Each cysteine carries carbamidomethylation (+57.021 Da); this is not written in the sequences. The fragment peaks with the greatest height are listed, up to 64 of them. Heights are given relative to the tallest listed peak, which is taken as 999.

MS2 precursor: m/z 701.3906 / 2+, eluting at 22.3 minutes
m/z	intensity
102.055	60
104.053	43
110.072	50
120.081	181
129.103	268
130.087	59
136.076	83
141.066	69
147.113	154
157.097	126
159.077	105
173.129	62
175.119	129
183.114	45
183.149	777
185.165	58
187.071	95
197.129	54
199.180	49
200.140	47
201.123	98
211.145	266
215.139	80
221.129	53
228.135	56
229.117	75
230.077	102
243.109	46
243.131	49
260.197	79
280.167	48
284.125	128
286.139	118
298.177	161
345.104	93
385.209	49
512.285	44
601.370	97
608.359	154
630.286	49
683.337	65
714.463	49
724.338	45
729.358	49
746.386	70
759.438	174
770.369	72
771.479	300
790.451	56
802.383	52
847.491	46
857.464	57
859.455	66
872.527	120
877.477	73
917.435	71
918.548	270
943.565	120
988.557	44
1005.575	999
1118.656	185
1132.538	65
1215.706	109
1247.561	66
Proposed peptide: GEPISFGLNQVIK [very strong, 99%]
Precursor error: +0.2 ppm
Share of listed intensity explained: 47%
Bonds covered: 9 of 12
Protein match: Peptidyl-prolyl cis-trans isomerase (VC_A0661, Q9KLT0)
Labelled peaks: 102.055: E immonium | 120.081: F immonium | 129.103: y1-H2O | 130.087: y1-NH3 | 147.113: y1 | 159.077: a2 | 187.071: b2 | 260.197: y2 | 280.167: int. PIS-H2O | 284.125: b3 | 298.177: int. PIS | 601.370: y5 | 608.359: y11^2 | 714.463: y6 | 771.479: y7 | 918.548: y8 | 988.557: y9-NH3 | 1005.575: y9 | 1118.656: y10 | 1215.706: y11
Likely co-fragmented peptide: GVEVIGVSIDSQFSHNAWR, charge 3, m/z 701.02; its peaks: 157.097: b2 | 175.119: y1 | 286.139: b3 | 385.209: b4 | 683.337: y5 | 770.369: y6 | 917.435: y7 | 1132.538: y9 | 1247.561: y10

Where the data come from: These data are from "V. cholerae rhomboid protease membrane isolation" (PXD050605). Source organism: Vibrio cholerae O1 biovar El Tor str. N16961. Membrane fractions of Vibrio cholerae wild type, a glpG deletion mutant and an rssP insertion mutant were compared by label-free proteomics. The aim was to find proteins that need the rhomboid proteases GlpG or RssP for membrane localization. Sample details: strain: N16961; material: membrane fraction; fraction: gel band 10. Digest: trypsin. Instrument used: Orbitrap Fusion Lumos.